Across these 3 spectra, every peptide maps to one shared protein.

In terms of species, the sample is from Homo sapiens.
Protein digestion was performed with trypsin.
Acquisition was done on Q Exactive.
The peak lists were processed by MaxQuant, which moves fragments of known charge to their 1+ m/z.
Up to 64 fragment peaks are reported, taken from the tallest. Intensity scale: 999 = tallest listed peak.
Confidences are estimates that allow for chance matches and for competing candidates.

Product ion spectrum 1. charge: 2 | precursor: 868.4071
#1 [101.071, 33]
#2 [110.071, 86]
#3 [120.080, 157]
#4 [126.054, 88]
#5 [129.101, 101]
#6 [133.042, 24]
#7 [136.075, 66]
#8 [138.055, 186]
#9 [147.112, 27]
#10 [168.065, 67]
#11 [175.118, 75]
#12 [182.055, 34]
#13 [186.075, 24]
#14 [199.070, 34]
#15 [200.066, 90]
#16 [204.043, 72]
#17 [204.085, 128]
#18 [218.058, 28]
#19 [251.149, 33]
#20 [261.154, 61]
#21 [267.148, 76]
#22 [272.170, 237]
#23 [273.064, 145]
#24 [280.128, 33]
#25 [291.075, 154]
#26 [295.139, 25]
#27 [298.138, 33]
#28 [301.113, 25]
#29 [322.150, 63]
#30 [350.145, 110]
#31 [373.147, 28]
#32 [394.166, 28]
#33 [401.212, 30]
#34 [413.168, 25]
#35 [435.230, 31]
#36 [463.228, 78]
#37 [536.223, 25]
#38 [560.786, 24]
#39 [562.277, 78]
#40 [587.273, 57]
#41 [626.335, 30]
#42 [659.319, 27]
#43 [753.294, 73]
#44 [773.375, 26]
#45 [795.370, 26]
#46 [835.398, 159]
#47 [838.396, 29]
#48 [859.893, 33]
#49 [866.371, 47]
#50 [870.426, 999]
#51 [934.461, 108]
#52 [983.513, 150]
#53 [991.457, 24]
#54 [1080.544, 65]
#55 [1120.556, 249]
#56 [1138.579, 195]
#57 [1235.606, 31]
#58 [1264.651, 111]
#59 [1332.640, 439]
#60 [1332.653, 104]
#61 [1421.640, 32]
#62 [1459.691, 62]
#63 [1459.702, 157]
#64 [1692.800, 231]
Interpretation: (+43.01)-C(+57.02)SLPDHLPSVGEEPR, probability 0.90
Annotated peaks: y1 +R at 175.118, y2 +P at 272.170, y3 +E at 401.212, y5 +GE at 587.273, y7 +SV at 773.375, y8 +P at 870.426, y9 +L at 983.513, y10 +H at 1120.556, y10(2+) at 560.786, y11 +D at 1235.606, y12 +P at 1332.653, b1 +(+43.01)-C(+57.02) at 204.043, b2 +S at 291.075, b6 at 753.294, b7 +L at 866.371, b2-H2O at 273.064, precursor-NH3(2+) at 859.893, internal HL at 251.149, internal PDH at 350.145, internal HLPS at 435.230, internal LPDH at 463.228, imm(H) at 110.071, imm(C(cam)) at 133.042

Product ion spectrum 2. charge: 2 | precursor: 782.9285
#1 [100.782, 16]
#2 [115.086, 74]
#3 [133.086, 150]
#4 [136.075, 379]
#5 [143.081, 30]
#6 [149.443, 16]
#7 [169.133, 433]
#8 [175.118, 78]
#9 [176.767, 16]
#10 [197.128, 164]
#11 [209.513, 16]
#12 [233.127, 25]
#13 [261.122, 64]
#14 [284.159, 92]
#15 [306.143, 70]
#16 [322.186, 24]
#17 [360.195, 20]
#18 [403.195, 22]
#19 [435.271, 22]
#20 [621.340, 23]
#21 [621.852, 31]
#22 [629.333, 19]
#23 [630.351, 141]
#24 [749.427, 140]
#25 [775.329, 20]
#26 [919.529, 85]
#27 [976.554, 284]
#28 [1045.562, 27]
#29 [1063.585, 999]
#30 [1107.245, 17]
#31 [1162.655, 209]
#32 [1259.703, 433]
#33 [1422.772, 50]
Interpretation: (+43.01)-VYPVSGGLSNLLFR, probability 0.85
Annotated peaks: y1 +R at 175.118, y2 +F at 322.186, y3 +L at 435.271, y6 +SNL at 749.427, y8 +GL at 919.529, y9 +G at 976.554, y10 +S at 1063.585, y11 +V at 1162.655, y12 +P at 1259.703, y12(2+) at 630.351, y13 +Y at 1422.772, b1 +(+43.01)-V at 143.081, b2 +Y at 306.143, b3 +P at 403.195, a1 at 115.086, internal PV-CO at 169.133, internal PV at 197.128, internal YP-CO at 233.127, internal YP at 261.122, internal PVS at 284.159, imm(Y) at 136.075

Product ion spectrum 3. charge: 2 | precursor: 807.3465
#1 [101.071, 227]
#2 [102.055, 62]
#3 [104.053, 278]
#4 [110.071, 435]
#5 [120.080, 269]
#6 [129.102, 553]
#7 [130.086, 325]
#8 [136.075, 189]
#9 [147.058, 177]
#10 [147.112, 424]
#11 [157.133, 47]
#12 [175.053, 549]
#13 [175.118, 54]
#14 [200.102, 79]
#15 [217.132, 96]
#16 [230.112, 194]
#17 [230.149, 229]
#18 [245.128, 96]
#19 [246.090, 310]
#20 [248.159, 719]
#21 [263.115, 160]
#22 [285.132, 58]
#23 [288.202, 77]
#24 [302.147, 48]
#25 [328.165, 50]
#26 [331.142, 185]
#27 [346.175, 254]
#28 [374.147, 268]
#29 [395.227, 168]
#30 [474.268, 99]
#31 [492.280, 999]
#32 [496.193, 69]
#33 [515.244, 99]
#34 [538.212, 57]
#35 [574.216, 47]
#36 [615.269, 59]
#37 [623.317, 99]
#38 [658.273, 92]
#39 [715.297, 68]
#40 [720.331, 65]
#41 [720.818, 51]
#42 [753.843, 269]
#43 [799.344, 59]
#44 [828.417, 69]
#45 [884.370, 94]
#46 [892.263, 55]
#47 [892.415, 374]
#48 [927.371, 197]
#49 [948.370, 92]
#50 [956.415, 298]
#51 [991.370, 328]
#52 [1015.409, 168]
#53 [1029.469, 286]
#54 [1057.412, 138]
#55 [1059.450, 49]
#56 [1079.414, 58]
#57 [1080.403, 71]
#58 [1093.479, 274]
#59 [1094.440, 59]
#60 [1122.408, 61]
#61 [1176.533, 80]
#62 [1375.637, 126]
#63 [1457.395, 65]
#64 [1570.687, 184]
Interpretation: (+43.01)-MAQFHGM(+15.99)EMPFTK, probability 0.90
Annotated peaks: y1 +K at 147.112, y2 +T at 248.159, y3 +F at 395.227, y4 +P at 492.280, y5 +M at 623.317, y8 +GM(+15.99)E at 956.415, y9 +H at 1093.479, y12(2+) +AQF at 720.331, b1 +(+43.01)-M at 175.053, b2 +A at 246.090, b3 +Q at 374.147, b5 +FH at 658.273, b6 +G at 715.297, b8 +M(+15.99)E at 991.370, b8(2+) at 496.193, b9 +M at 1122.408, y1-H2O at 129.102, y1-NH3 at 130.086, y2-H2O at 230.149, y4-H2O at 474.268, y8-CH4SO at 892.415, y12-CH4SO at 1375.637, b8-CH4SO at 927.371, a1 at 147.058, internal AQ at 200.102, internal PF-CO at 217.132, internal PF at 245.128, internal FH at 285.132, internal PFT-H2O at 328.165, internal PFT at 346.175, imm(Q) at 101.071, imm(E) at 102.055, imm(M) at 104.053, imm(H) at 110.071, imm(F) at 120.080

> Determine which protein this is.
Choline/ethanolamine kinase (CHKB, Q9Y259).

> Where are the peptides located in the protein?
VYPVSGGLSNLLFR (71-84), CSLPDHLPSVGEEPR (85-99), MAQFHGMEMPFTK (171-183).

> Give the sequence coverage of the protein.
42 of 395 residues covered (11%).